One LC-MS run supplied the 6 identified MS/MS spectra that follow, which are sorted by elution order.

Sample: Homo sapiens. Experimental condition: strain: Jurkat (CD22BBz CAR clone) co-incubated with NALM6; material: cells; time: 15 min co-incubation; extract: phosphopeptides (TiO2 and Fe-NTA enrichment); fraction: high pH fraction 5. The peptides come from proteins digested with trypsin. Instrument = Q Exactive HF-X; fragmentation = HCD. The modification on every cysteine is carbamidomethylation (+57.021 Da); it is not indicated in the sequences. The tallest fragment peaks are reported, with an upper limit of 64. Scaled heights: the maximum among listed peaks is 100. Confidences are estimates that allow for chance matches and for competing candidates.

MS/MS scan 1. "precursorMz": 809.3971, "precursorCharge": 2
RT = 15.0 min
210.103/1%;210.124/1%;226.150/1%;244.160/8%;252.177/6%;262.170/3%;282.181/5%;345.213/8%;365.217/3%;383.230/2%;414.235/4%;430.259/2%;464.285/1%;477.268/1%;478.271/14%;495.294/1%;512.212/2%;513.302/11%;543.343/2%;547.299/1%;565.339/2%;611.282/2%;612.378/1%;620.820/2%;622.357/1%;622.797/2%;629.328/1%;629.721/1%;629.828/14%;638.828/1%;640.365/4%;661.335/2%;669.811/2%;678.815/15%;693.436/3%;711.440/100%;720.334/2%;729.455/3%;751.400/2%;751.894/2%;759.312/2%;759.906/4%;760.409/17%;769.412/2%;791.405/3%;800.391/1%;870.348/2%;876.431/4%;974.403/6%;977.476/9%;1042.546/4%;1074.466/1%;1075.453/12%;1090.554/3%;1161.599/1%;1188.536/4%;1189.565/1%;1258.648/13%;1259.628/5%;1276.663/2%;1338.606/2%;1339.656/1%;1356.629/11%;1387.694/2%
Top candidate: K[Label:2H(4)]EPAITSQNS[Phospho]PEAR[Label:13C(6)] [0.99]
Modified residues: a SILAC label on K1, phosphorylation on S10 and a heavy SILAC label on R14
Cleavages seen: 7 of 13
From protein: Transcription elongation factor A protein 1 (TCEA1, P23193)
Peak assignments: b2-H2O 244.160, y2 252.177, b2 262.170, int PAI 282.181, int PAIT 383.230, b4 430.259, y4 478.271, b5 543.343, y12-H3PO4++ 629.828, y6-H3PO4 661.335, y12-H2O++ 669.811, y12++ 678.815, y6 759.312, precursor-H3PO4++ 760.409, precursor-H2O++ 800.391, y7-NH3 870.348, y8-H3PO4 876.431, y8 974.403, y9-H3PO4 977.476, b10-H3PO4 1042.546, y9 1075.453, y10-H3PO4 1090.554, y11-H3PO4 1161.599, y10 1188.536, y12-H3PO4 1258.648, y12-H2O 1338.606, y12 1356.629, y13-H3PO4 1387.694

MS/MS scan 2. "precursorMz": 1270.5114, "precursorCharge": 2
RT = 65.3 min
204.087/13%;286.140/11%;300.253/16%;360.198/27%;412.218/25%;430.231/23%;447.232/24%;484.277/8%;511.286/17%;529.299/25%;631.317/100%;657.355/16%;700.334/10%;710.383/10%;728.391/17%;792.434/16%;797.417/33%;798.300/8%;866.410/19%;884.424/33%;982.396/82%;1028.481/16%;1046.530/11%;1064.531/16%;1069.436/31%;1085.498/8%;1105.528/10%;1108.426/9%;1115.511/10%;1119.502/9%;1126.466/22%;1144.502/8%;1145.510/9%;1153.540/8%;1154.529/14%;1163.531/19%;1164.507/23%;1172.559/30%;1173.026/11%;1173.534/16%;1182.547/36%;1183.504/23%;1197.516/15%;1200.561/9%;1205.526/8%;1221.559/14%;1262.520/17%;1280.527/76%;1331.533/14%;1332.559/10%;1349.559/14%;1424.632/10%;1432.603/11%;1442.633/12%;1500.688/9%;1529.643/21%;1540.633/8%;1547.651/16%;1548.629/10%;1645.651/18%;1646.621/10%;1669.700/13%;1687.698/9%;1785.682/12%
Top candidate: ALSSAVQAS[Phospho]PTS[Phospho]PGGSPSS[Phospho]PSSGQR [0.98]
Modified residues: phosphorylation on S9, phosphorylation on S12 and phosphorylation on S19
Cleavages seen: 13 of 24
From protein: Histone-lysine N-methyltransferase 2A (KMT2A, Q03164)
Peak assignments: y3 360.198, b5-H2O 412.218, b5 430.231, y4 447.232, b6-H2O 511.286, b6 529.299, y6 631.317, b7 657.355, y7-H3PO4 700.334, b8-H2O 710.383, b8 728.391, b9-H3PO4 797.417, y7 798.300, y9-H3PO4 884.424, y9 982.396, y11-H3PO4 1028.481, y10 1069.436, y12-H3PO4 1085.498, y11-H2O 1108.426, y11 1126.466, y13-H3PO4 1182.547, y13-H2O 1262.520, y13 1280.527, y14-H3PO4 1349.559, b16-H2O 1540.633, y16-H3PO4 1547.651, y16 1645.651, y18-H3PO4 1785.682

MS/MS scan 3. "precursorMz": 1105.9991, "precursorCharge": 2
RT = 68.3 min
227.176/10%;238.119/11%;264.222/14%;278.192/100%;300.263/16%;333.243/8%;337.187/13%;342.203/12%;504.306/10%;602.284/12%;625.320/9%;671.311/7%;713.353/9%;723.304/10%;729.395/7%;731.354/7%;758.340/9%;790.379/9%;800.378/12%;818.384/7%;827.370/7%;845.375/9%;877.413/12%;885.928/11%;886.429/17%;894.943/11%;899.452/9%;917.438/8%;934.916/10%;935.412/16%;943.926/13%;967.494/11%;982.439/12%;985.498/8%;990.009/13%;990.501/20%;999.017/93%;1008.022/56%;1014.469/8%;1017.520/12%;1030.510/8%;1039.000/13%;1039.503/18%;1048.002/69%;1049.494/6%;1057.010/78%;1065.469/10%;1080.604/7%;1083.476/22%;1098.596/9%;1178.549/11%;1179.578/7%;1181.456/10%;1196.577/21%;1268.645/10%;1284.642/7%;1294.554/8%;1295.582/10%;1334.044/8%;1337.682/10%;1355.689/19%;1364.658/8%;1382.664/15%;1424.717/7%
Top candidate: LIDSSGSASVLTHSSS[Phospho]GNS[Phospho]LK[Label:2H(4)] [0.85] / LIDSSGSASVLTHSS[Phospho]SGNS[Phospho]LK[Label:2H(4)] [0.10]
The doubt is over which residue is modified.
Modified residues: phosphorylation on S16, phosphorylation on S19 and a SILAC label on K21
Cleavages seen: 10 of 20
From protein: Oxysterol-binding protein-related protein 9 (OSBPL9, Q96SU4)
Peak assignments (first sequence): b2 227.176, y2 264.222, y3-H3PO4 333.243, b3 342.203, y5-H3PO4 504.306, y5 602.284, y6-H3PO4 671.311, b8-H2O 713.353, b8 731.354, y7-H3PO4 758.340, b9-H2O 800.378, b9 818.384, y8-H3PO4 845.375, b10-H2O 899.452, y18++ 935.412, y19-H3PO4++ 943.926, y9-H3PO4 982.439, precursor-H3PO4++ 1057.010, y10-H3PO4 1083.476, y10 1181.456, y11-H3PO4 1196.577, b13 1268.645, y11 1294.554, b14-H2O 1337.682, b14 1355.689, y13-H3PO4 1382.664, b15-H2O 1424.717

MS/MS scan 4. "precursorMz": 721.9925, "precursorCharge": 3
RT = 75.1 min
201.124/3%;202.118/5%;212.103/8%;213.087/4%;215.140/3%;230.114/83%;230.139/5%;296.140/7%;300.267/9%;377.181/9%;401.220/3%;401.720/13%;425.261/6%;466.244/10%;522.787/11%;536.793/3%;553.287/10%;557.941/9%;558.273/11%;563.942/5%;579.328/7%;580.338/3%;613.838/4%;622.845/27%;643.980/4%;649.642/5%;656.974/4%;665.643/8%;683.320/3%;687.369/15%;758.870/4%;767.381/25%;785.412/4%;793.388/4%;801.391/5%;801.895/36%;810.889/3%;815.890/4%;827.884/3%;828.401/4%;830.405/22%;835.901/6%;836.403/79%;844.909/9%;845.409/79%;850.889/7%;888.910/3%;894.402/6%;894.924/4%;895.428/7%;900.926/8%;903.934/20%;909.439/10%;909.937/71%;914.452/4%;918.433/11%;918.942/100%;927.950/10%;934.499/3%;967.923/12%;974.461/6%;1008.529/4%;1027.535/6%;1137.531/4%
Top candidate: TQFSS[Phospho]CESLLESR[Label:13C(6)]PSMGR[Label:13C(6)] [0.95]
Modified residues: phosphorylation on S5, a heavy SILAC label on R13 and a heavy SILAC label on R18
Cleavages seen: 11 of 17
From protein: Unconventional myosin-XVIIIb (MYO18B, Q8IUG5)
Peak assignments: int SL 201.124, a2 202.118, b2-H2O 212.103, b2-NH3 213.087, b2 230.114, b3 377.181, y7++ 401.720, y8++ 466.244, y9++ 522.787, y5 553.287, y10++ 579.328, y11-H2O++ 613.838, y11++ 622.845, y12++ 687.369, y13-NH3++ 758.870, y13++ 767.381, y7-NH3 785.412, y14-H3PO4++ 801.895, y15-H3PO4++ 845.409, y14++ 850.889, y15++ 894.402, y8-NH3 914.452, y16-H3PO4++ 918.942, y16++ 967.923, y9-NH3 1027.535

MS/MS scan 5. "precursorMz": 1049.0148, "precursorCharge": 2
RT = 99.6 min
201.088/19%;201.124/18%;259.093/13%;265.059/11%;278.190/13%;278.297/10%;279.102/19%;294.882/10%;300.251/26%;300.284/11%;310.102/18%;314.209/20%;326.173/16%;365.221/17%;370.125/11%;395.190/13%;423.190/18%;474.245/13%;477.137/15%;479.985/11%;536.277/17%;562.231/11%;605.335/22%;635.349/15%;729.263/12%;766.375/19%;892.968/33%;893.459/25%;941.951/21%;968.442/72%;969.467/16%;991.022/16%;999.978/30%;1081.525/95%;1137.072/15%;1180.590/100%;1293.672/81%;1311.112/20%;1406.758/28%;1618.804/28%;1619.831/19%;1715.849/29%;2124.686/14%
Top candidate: LTPS[Phospho]PDIIVLSDNEASSPR[Label:13C(6)] [0.95]
Modified residues: phosphorylation on S4 and a heavy SILAC label on R19
Cleavages seen: 9 of 18
From protein: Transcriptional repressor p66-beta (GATAD2B, Q8WXI9)
Peak assignments: int EA 201.088, int LS 201.124, int PS[Phospho] 265.059, y2 278.190, int PDI 326.173, y3 365.221, int PS[Phospho]PD 477.137, y7 766.375, y17-H3PO4++ 892.968, y17++ 941.951, y9 968.442, y10 1081.525, y11 1180.590, y12 1293.672, y13 1406.758

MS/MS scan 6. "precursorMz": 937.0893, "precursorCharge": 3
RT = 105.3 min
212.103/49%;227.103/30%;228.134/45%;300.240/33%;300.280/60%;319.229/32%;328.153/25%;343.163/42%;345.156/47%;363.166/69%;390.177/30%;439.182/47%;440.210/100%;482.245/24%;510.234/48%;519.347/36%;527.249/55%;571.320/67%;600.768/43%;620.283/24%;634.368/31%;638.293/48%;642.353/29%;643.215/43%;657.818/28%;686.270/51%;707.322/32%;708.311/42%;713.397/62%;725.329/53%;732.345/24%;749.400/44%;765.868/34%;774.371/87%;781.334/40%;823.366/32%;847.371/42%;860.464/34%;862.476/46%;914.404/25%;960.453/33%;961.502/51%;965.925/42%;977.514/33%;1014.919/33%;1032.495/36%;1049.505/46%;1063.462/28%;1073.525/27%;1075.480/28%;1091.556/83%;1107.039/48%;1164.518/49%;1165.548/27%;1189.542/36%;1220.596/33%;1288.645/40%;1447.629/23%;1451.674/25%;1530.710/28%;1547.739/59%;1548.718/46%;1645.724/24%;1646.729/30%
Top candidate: FTNFQSPNIDPTEENDLDDSLS[Phospho]VK[Label:2H(4)] [0.95] / FTNFQSPNIDPTEENDLDDS[Phospho]LSVK[Label:2H(4)] [0.05]
The doubt is over which residue is modified.
Modified residues: phosphorylation on S22 and a SILAC label on K24
Cleavages seen: 12 of 23
From protein: Aftiphilin (AFTPH, Q6ULP2)
Peak assignments (first sequence): int PN 212.103, int NI 228.134, y3-H3PO4 319.229, int PTE 328.153, int NID 343.163, b3-H2O 345.156, b3 363.166, int NFQ 390.177, int PNID 440.210, b4 510.234, y5-H3PO4 519.347, b5-H2O 620.283, y6-H3PO4 634.368, b5 638.293, b6-H2O 707.322, b6-NH3 708.311, b6 725.329, y6 732.345, y7-H3PO4 749.400, y14-H3PO4++ 774.371, y14++ 823.366, y7 847.371, y8-H3PO4 862.476, y8 960.453, y9-H3PO4 977.514, b9-NH3 1032.495, b9 1049.505, y9 1075.480, y10-H3PO4 1091.556, b10 1164.518, y10 1189.542, y11-H3PO4 1220.596, y12 1447.629, y14-H3PO4 1547.739, y14 1645.724, y14 isotope 1646.729